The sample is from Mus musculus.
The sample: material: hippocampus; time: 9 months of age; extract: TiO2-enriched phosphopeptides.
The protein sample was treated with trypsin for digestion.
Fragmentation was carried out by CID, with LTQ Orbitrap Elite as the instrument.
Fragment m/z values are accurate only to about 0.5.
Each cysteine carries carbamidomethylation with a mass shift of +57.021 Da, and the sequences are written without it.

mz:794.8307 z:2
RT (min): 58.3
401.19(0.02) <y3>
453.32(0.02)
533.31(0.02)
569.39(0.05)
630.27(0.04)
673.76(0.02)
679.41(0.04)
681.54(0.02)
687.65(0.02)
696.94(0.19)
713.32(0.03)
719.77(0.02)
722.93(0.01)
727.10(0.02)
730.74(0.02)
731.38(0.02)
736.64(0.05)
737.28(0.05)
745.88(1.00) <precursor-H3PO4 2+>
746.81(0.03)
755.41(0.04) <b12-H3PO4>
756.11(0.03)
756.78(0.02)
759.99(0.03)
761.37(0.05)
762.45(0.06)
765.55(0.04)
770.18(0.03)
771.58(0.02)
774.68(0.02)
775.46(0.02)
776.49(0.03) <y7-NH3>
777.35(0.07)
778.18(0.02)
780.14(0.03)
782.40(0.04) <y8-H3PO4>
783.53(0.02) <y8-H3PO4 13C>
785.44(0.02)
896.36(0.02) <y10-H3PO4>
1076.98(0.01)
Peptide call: AGGGAGGS(ph)GGSGPS(ph)AILR
Match confidence: possible, 60%
Could also be: AGGGAGGS(ph)GGS(ph)GPSAILR [unlikely, 25%]
Source protein: Voltage-dependent calcium channel gamma-8 subunit (Cacng8, Q8VHW2); Precursor neutral mass: 1587.647 Da